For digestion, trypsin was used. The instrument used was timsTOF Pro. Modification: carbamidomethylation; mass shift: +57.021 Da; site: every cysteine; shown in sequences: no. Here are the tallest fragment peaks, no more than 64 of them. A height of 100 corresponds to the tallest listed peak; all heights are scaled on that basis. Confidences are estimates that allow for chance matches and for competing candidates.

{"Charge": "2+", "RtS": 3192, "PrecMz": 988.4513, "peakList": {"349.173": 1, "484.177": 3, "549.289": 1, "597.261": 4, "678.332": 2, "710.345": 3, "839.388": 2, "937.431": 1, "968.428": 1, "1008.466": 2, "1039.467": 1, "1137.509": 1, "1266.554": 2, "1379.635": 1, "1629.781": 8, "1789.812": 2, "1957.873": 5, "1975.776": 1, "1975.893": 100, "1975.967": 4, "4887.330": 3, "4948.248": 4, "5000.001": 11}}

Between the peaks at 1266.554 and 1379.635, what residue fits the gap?
The gap amounts to 113.081; the matching residue is leucine or isoleucine (L/I) at residue mass 113.084.

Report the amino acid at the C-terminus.
That is lysine (K).

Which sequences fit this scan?
WCHLLEEACIDTVDSK [99%]

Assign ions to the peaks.
y3: 349.17
y5: 549.29
y8: 937.43
y9: 1008.47
y10: 1137.51
y11: 1266.55
y12: 1379.64
y14: 1629.78
y15: 1789.81
b3: 484.18
b4: 597.26
b5: 710.35
b6: 839.39
b7: 968.43
b8: 1039.47
parent: 1975.89

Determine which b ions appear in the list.
b3, b4, b5, b6, b7 and b8.